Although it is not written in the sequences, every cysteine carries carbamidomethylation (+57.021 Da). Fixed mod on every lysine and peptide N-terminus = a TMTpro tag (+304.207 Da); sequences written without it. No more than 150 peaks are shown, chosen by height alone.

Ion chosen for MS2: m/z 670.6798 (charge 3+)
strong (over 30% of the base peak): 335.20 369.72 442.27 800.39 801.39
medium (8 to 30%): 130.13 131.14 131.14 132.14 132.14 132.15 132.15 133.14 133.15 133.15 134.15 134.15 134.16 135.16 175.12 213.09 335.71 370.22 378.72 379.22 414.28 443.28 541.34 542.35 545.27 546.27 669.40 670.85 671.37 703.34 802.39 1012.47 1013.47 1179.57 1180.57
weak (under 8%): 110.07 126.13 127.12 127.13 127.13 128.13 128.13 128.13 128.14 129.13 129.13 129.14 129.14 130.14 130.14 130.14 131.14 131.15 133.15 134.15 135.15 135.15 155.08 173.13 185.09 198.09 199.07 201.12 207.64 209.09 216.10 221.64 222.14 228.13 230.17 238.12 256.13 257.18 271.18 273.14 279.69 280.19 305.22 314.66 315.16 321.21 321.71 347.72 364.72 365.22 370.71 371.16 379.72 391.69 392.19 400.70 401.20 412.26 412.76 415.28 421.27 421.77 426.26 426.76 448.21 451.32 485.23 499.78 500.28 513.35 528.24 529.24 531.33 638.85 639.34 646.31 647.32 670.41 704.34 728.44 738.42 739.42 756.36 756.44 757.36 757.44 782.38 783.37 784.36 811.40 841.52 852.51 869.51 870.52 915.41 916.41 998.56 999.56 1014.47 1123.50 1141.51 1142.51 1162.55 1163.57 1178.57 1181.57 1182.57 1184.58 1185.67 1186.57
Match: HVQSLEPDPGTPGSER (secure, 99%)
Mods: only the fixed ones | Chemical formula: C79[13C]7H137N23[15N]2O30 | Error: +1.8 ppm | Intensity explained: 85% | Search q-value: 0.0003 | Protein match: ADP-ribosylhydrolase ARH3 (ADPRS, Q9NX46) | Location: 54-69 | Measured neutral mass: 2009.018 Da
Ion assignments:
110.07	immonium H
126.13	tag reporter
127.12	tag reporter
127.13	tag reporter
127.13	tag reporter
128.13	tag reporter
128.13	tag reporter
128.13	tag reporter
128.14	tag reporter
129.13	tag reporter
129.13	tag reporter
129.14	tag reporter
129.14	tag reporter
130.13	tag reporter
130.14	tag reporter
130.14	tag reporter
130.14	tag reporter
131.14	tag reporter
131.14	tag reporter
131.14	tag reporter
131.15	tag reporter
132.14	tag reporter
132.14	tag reporter
132.15	tag reporter
132.15	tag reporter
133.14	tag reporter
133.15	tag reporter
133.15	tag reporter
133.15	tag reporter
134.15	tag reporter
134.15	tag reporter
134.15	tag reporter
134.16	tag reporter
135.15	tag reporter
135.15	tag reporter
135.16	tag reporter
155.08	PG internal
173.13	SL-CO internal
175.12	y1
185.09	PD-CO internal
201.12	SL internal
213.09	PD internal
216.10	y4-NH3(2+)
221.64	b1(2+)
222.14	b1(2+)+i
228.13	VQ internal
238.12	PGT-H2O internal
256.13	PGT internal
271.18	b2(2+)
273.14	y5(2+)
305.22	cleaved tag
314.66	y6-H2O(2+)
335.20	b3(2+)
335.71	b3(2+)+i
369.72	b4-H2O(2+)
370.22	b4-H2O(2+)+i
370.71	b4-H2O(2+)+2i
371.16	DPGT internal
378.72	b4(2+)
379.22	b4(2+)+i
379.72	b4(2+)+2i
391.69	y8-H2O(2+)
400.70	y8(2+)
401.20	y8(2+)+i
414.28	a1
415.28	a1+i
426.26	b5-H2O(2+)
426.76	b5-H2O(2+)+i
442.27	b1
443.28	b1+i
448.21	y4
499.78	b6(2+)
500.28	b6(2+)+i
513.35	a2
528.24	y5-NH3
529.24	y5-NH3+i
541.34	b2
542.35	b2+i
545.27	y5
546.27	y5+i
646.31	y6
647.32	y6+i
703.34	y7
704.34	y7+i
728.44	a4
738.42	b4-H2O
739.42	b4-H2O+i
756.44	b4
757.44	b4+i
782.38	y8-H2O
783.37	y8-NH3
800.39	y8
801.39	y8+i
802.39	y8+2i
841.52	a5
869.51	b5
870.52	b5+i
915.41	y9
916.41	y9+i
998.56	b6
999.56	b6+i
1012.47	y10
1013.47	y10+i
1014.47	y10+2i
1123.50	y11-H2O
1141.51	y11
1142.51	y11+i

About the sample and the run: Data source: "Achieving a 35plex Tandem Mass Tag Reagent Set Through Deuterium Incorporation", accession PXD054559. Sample species: Homo sapiens. Enzyme: trypsin. Fragmented using HCD.